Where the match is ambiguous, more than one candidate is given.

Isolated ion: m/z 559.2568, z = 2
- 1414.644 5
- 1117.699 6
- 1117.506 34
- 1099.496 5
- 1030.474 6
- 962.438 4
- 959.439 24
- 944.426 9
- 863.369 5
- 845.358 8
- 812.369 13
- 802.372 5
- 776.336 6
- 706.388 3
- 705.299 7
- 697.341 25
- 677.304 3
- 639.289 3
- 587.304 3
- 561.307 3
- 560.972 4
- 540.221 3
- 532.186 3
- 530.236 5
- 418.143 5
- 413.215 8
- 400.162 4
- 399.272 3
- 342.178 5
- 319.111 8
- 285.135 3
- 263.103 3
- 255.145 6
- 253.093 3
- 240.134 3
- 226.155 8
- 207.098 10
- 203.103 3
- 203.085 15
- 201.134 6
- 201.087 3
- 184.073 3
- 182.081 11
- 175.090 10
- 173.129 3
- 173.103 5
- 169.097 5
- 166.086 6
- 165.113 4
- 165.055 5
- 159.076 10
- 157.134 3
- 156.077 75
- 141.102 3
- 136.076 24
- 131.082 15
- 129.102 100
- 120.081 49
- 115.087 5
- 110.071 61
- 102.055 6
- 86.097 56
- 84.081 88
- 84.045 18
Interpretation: SAFDHFASVH - confident, 99%
Modifications: none | Chemical formula: C51H68N14O15 | Monoisotopic mass: 1116.4989 Da | Mass error: +0.2 ppm | Matched intensity: 44% | Precursor neutral mass: 1116.499 Da | Order not shown by the fragments: H5-F6
Peak annotations: 110.071 imm. H; 120.081 imm. F; 131.082 a2+; 156.077 y1+; 159.076 b2+; 255.145 y2+; 342.178 y3+; 400.162 int. FDH; 413.215 y4+; 540.221 b5-H2O+; 677.304 a6+; 697.341 y6+; 705.299 b6+; 776.336 b7+; 812.369 y7+; 845.358 b8-H2O+; 863.369 b8+; 944.426 b9-H2O+; 959.439 y8+; 962.438 b9+; 1030.474 y9+; 1117.506 prec+

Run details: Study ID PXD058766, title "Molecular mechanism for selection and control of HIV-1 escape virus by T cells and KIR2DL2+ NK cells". Species in the dataset: Homo sapiens and Human immunodeficiency virus 1. Sample conditions: strain: CD4.221-C*12:02; material: B lymphoblastoid cells; treatment: HIV-1 NL4-3 PolV472A infection; genotype: virus Pol V472A mutant; time: 3 days post infection; extract: HLA class I peptides (W6/32 immunoprecipitation); fraction: even fraction pool. No protease was added before measurement. Analysis was carried out on Q Exactive HF.